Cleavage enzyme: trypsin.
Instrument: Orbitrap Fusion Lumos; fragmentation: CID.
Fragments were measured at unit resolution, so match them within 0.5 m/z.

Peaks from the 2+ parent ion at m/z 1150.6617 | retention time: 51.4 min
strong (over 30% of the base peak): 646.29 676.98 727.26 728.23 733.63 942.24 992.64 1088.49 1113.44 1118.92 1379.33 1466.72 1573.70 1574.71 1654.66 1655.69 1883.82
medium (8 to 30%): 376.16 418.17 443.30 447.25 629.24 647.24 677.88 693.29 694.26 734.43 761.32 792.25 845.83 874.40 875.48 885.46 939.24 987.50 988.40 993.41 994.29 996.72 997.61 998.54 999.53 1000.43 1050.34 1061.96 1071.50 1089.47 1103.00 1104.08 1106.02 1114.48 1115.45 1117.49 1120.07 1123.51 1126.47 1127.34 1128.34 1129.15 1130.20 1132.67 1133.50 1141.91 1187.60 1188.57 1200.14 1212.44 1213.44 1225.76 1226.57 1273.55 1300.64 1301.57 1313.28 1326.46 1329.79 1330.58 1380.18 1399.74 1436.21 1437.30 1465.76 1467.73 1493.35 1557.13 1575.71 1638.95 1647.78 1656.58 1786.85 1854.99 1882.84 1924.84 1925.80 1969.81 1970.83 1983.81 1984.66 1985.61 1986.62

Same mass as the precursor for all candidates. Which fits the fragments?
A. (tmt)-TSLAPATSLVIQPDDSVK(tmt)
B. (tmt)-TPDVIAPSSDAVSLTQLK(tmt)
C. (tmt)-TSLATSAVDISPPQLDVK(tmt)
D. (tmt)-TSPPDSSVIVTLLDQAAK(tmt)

D

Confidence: confident, 99%
Peak assignments: 376.16: y1, 418.17: b2, 447.25: y2, 629.24: y4-NH3, 646.29: y4, 647.24: y4 iso1, 727.26: b5, 728.23: b5 iso1, 761.32: y5, 874.40: y6, 875.48: y6 iso1, 942.24: y16 2+, 987.50: y7, 988.40: y7 iso1, 1071.50: y8-NH3, 1088.49: y8, 1089.47: y8 iso1, 1113.44: b9, 1114.48: b9 iso1, 1187.60: y9, 1188.57: y9 iso1, 1212.44: b10, 1213.44: b10 iso1, 1300.64: y10, 1301.57: y10 iso1, 1399.74: y11, 1573.70: y13, 1574.71: y13 iso1, 1654.66: b14, 1655.69: b14 iso1, 1882.84: y16, 1883.82: y16 iso1, 1924.84: b17, 1925.80: b17 iso1, 1969.81: y17, 1970.83: y17 iso1